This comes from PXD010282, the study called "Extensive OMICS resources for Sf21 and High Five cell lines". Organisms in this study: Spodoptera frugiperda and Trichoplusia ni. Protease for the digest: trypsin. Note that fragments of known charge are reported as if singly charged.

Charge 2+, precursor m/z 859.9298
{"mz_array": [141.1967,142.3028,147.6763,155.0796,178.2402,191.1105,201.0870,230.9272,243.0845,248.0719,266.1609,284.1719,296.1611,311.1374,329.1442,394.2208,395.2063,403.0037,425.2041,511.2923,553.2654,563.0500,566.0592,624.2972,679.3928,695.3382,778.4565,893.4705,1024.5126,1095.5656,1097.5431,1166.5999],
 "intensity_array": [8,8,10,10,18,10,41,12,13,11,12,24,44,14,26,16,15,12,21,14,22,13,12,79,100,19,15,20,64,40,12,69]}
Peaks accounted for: y2 +HK 284.17 | y4 +VQ 511.29 | y6 +PA 679.39 | y7 +V 778.46 | y8 +D 893.47 | y9 +M 1024.51 | y10 +A 1095.57 | y11 +A 1166.60 | b3 +[Gln->pyro-Glu]-QLA 296.16 | b4 +E 425.20 | b5 +Q 553.27 | b6 +A 624.30 | b7 +A 695.34 | y2-H2O 266.16 | y3-H2O 394.22 | y3-NH3 395.21 | internal-AE 201.09 | internal-AEQ-H2O 311.14 | internal-AEQ 329.14
Candidates, best first:
- [Gln->pyro-Glu]-QLAEQAAMDVPAVQHK [0.99]
Elemental formula: C74H119N21O24S | Calculated monoisotopic mass: 1717.8458 Da | Mass error: -0.4 ppm | Bonds covered: 10 of 15 | Order not shown by the fragments: Q1-A3, P11-A12, V13-Q14, H15-K16